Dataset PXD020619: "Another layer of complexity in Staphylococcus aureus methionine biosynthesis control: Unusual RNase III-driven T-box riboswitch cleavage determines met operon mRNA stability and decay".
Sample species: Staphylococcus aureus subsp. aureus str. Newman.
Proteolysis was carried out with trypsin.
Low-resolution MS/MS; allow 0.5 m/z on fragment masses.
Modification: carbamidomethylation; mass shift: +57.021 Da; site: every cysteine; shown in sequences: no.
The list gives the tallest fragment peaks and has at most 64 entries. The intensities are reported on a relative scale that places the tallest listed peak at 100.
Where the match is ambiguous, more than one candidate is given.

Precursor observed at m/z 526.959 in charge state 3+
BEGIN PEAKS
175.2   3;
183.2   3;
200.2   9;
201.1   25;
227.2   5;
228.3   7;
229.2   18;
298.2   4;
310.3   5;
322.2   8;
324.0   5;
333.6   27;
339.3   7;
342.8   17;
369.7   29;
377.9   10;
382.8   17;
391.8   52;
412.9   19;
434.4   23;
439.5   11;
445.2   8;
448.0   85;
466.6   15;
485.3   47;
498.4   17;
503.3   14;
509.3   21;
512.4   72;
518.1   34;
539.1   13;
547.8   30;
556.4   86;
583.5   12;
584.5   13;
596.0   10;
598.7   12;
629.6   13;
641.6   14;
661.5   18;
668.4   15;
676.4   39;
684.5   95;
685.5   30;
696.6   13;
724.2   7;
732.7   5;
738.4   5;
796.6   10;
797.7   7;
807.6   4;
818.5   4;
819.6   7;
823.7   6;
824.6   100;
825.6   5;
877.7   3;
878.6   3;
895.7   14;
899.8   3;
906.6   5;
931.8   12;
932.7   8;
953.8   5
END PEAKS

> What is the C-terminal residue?
R, arginine.

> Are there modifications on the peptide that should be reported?
None to report.

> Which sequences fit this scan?
NIKLDTPLQAYFR (99%)

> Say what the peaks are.
175.2 (y1 +R); 322.2 (y2 +F); 485.3 (y3 +Y); 556.4 (y4 +A); 684.5 (y5 +Q); 342.8 (y5 2+); 448.0 (y7 2+ +PL); 498.4 (y8 2+ +T); 676.4 (y11 2+ +KLD); 228.3 (b2 +NI); 584.5 (b5 +KLD); 391.8 (b7 2+ +TP); 895.7 (b8 +L); 512.4 (b9 2+ +Q); 629.6 (b11 2+ +AY); 339.3 (b3-NH3); 503.3 (b9-H2O 2+); 539.1 (b10-H2O 2+); 200.2 (a2); 439.5 (b8-H2O 2+ or y7-NH3 2+)

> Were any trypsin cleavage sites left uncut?
Uncut after K3; total 1.

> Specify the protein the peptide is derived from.
Iron-sulfur cluster assembly SufBD family protein SAV0846 (SAV0846, Q99VF9), residues 191 to 203.